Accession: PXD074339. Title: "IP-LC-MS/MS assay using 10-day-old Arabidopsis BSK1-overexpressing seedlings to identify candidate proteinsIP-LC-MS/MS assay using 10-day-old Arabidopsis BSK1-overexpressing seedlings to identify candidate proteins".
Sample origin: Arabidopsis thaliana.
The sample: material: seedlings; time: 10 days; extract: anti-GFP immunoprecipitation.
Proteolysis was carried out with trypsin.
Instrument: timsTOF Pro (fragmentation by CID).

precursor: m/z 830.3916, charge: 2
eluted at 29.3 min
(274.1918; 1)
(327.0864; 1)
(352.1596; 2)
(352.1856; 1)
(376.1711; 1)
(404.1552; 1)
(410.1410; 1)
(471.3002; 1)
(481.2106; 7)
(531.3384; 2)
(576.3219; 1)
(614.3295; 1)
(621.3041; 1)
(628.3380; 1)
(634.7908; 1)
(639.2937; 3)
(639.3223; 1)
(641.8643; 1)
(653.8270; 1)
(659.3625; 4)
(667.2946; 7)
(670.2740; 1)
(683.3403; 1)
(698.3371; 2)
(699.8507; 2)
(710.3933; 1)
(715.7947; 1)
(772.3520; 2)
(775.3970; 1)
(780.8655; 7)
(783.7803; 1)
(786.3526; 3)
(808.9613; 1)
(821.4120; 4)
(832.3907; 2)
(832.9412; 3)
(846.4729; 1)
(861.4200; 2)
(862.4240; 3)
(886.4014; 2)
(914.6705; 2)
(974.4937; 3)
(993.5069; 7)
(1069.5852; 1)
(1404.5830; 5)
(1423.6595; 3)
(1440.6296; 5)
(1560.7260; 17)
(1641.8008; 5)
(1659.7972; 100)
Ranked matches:
1) VHDEWFADEEKVR (almost certain, 99%)
Elemental formula: C74H106N20O24; Calculated mass: 1658.7689 Da; Share of listed intensity explained: 69%; Neutral mass: 1658.769 Da
Interpreted peaks:
274.1918: y2
352.1596: b3
481.2106: b4
531.3384: y4
639.2937: a5
667.2946: b5
772.3520: y12-17^2
775.3970: y6
780.8655: y12^2
993.5069: y8
1423.6595: y11
1560.7260: y12
1659.7972: p